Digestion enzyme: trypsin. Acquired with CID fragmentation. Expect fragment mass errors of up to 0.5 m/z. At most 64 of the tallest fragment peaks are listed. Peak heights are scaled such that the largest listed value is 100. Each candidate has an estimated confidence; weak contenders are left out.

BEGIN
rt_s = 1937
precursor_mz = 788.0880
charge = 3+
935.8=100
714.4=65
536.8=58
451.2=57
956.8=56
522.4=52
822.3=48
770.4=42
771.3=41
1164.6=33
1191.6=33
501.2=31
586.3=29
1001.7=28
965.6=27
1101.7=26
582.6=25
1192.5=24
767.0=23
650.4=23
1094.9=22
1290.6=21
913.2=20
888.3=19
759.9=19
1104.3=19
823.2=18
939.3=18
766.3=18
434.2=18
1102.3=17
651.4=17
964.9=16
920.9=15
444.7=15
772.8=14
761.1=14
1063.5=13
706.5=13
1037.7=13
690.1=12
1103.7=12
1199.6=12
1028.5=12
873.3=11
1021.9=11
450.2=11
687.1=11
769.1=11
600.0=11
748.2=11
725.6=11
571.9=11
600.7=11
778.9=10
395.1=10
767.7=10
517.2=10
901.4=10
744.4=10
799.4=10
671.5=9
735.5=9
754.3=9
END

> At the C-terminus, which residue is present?
R (arginine).

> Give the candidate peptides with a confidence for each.
1) [+304.2054]-EPGTVFHVQQLGFTLNDR [0.99]

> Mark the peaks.
* 434.2 = b(1)+
* 517.2 = y(4)+
* 536.8 = b(7)++
* 650.4 = b(9)++
* 714.4 = y(12)++ or b(10)++
* 799.4 = b(12)++
* 822.3 = y(7)+
* 823.2 = y(7)+ isotope
* 873.3 = b(13)++
* 888.3 = y(15)++
* 964.9 = y(17)++
* 1063.5 = y(9)+
* 1191.6 = y(10)+
* 1192.5 = y(10)+ isotope
* 1290.6 = y(11)+

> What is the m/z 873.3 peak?
The peak at m/z 873.3 is b(13)++: the first 13 residues (EPGTVFHVQQLGF), charge 2+.

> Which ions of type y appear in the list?
y4, y7, y9, y10, y11, y15 and y17.

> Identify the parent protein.
GrpE protein homolog, mitochondrial (MGE1, P38523), residues 196 to 213.